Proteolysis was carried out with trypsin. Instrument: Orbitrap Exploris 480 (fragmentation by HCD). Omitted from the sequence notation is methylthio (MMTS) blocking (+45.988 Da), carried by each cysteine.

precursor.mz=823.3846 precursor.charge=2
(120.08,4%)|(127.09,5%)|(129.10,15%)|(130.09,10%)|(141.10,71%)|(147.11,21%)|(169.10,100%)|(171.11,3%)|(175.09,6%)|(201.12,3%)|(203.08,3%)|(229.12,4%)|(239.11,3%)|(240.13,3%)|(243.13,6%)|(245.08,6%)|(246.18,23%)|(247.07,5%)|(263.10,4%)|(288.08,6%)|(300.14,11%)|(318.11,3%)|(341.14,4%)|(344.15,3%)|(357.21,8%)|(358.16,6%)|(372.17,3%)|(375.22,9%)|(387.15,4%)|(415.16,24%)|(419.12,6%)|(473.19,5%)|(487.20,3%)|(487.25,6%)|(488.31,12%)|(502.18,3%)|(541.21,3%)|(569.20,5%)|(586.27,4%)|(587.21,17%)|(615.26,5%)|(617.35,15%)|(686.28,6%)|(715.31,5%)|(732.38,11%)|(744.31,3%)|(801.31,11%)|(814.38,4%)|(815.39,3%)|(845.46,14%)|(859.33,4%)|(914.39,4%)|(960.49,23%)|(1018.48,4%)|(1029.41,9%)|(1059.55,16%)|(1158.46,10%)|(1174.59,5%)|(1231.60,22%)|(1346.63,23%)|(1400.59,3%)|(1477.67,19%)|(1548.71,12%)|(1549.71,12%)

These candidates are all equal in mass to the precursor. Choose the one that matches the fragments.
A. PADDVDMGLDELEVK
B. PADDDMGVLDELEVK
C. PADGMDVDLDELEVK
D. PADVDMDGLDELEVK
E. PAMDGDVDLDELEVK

Chosen: E (PAMDGDVDLDELEVK). Count of matched b and y ions: 15 for A, 15 for B, 21 for C, 15 for D and 23 for E.

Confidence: 99%
Matched peaks:
mz,ion
129.10,y1-18
130.09,y1-17
141.10,a2
147.11,y1
169.10,b2
175.09,internal AM-28
201.12,internal DL-28
203.08,internal AM
229.12,internal DL
243.13,internal EL
245.08,internal DE
246.18,y2
247.07,internal MD
288.08,internal DGD
300.14,b3
318.11,internal AMD
344.15,internal DLD
357.21,y3-18
358.16,internal LDE
372.17,internal ELE
375.22,y3
387.15,internal DGDV
415.16,b4
419.12,internal MDGD
473.19,internal DLDE
487.20,internal DELE
488.31,y4
569.20,b6-18
587.21,b6
617.35,y5
686.28,b7
732.38,y6
801.31,b8
814.38,precursor-18^2+
845.46,y7
914.39,b9
960.49,y8
1029.41,b10
1059.55,y9
1158.46,b11
1231.60,y11
1346.63,y12
1400.59,b13
1477.67,y13
1548.71,y14
1549.71,y14 13C